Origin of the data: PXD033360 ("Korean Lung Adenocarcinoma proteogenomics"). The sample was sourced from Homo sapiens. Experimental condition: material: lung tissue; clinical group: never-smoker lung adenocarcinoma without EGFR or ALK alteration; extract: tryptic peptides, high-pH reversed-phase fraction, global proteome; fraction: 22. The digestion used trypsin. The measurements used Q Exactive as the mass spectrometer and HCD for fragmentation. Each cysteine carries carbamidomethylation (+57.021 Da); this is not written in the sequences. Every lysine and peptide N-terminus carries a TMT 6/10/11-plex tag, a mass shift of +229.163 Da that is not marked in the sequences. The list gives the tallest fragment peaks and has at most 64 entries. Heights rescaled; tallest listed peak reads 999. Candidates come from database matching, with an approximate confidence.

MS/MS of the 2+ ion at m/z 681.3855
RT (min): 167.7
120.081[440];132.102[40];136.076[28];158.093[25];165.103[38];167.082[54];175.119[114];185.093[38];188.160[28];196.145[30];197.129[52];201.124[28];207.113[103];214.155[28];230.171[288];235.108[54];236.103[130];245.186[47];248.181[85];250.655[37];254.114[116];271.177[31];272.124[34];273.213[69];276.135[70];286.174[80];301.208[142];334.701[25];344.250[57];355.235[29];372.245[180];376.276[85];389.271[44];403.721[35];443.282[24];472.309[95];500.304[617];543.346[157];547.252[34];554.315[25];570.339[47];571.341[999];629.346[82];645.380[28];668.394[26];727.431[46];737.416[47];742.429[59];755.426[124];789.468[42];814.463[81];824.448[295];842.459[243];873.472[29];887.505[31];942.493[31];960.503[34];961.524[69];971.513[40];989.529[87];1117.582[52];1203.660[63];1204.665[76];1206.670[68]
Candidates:
1) AAQAPSSFQLL | firm, 99%
Modifications: only the fixed ones
Chemical formula: C59[13C]4H101N14[15N]O18
Share of listed intensity explained: 75%
Specificity: one end was not made by the enzyme
Interpreted peaks: 132.102 -> y1, 245.186 -> y2, 301.208 -> b1, 372.245 -> b2, 500.304 -> b3, 571.341 -> b4, 668.394 -> b5, 755.426 -> b6, 842.459 -> b7, 989.529 -> b8, 1117.582 -> b9, 355.235 -> y3-H2O, 554.315 -> b4-NH3, 737.416 -> b6-H2O, 824.448 -> b7-H2O, 971.513 -> b8-H2O, 273.213 -> a1, 344.250 -> a2, 472.309 -> a3, 543.346 -> a4, 727.431 -> a6, 814.463 -> a7, 167.082 -> PS-H2O internal, 185.093 -> PS internal, 207.113 -> SF-CO internal, 235.108 -> SF internal, 254.114 -> PSS-H2O internal, 272.124 -> PSS internal, 276.135 -> FQ internal, 547.252 -> PSSFQ internal, 120.081 -> Imm-F, 230.171 -> intact tag